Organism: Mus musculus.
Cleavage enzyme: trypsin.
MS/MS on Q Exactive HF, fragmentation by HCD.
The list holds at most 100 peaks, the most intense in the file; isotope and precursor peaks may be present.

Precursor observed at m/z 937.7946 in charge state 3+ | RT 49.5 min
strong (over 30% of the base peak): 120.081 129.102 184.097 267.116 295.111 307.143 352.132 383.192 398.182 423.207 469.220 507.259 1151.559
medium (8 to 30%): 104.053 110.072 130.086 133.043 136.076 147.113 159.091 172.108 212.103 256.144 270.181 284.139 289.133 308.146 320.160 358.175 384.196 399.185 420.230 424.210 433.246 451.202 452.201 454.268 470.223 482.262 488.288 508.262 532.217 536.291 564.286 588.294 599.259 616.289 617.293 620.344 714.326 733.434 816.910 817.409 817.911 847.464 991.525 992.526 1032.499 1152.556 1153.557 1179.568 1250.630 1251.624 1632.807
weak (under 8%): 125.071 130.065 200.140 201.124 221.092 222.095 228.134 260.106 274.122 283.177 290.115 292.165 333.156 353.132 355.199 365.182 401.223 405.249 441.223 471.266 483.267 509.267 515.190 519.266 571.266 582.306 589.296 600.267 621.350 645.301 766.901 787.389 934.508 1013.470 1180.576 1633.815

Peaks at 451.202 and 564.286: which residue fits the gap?
The interval measures 113.084 and matches leucine or isoleucine (L/I), residue mass 113.084.

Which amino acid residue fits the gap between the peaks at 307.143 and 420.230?
The interval measures 113.087 and matches leucine or isoleucine (L/I), residue mass 113.084.

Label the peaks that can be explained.
  104.053 M immonium
  120.081 F immonium
  129.102 y1-H2O
  130.086 y1-NH3
  133.043 C(cam) immonium
  136.076 Y immonium
  147.113 y1
  159.091 W immonium
  200.140 internal-NL-CO
  201.124 internal-LS
  221.092 internal-YG
  228.134 internal-NL
  256.144 internal-PW-CO
  260.106 internal-VC(cam)
  267.116 a2
  270.181 internal-GVL
  274.122 internal-IC(cam)
  284.139 internal-PW
  289.133 y2-H2O
  290.115 y2-NH3
  295.111 b2
  307.143 y2
  308.146 y2 iso1
  320.160 internal-YGV
  333.156 internal-NAF
  352.132 b3
  353.132 b3 iso1
  383.192 internal-PGK(succ)
  384.196 internal-PGK(succ) iso1
  398.182 internal-PWN
  399.185 internal-PWN iso1
  420.230 y3
  423.207 a4
  424.210 a4 iso1
  433.246 internal-YGVL
  451.202 b4
  452.201 b4 iso1
  469.220 internal-PWNA
  470.223 internal-PWNA iso1
  482.262 internal-PGK(succ)V
  483.267 internal-PGK(succ)V iso1
  507.259 y4
  508.262 y4 iso1
  509.267 y4 iso2
  536.291 a5
  564.286 b5
  616.289 internal-PWNAF
  617.293 internal-PWNAF iso1
  620.344 y5
  621.350 y5 iso1
  733.434 y6
  816.910 y14 2+
  817.409 y14 2+ iso1
  817.911 y14 2+ iso2
  847.464 y7
  934.508 y8
  991.525 y9
  992.526 y9 iso1
  1032.499 b9
  1151.559 y10
  1152.556 y10 iso1
  1153.557 y10 iso2
  1179.568 b10
  1180.576 b10 iso1
  1250.630 y11
  1251.624 y11 iso1
  1632.807 y14
  1633.815 y14 iso1

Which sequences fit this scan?
1. MYGVLPWNAFPGK(succ)VC(cam)GSNLLSIC(cam)K, probability 0.99

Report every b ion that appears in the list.
b2, b3, b4, b5, b9 and b10.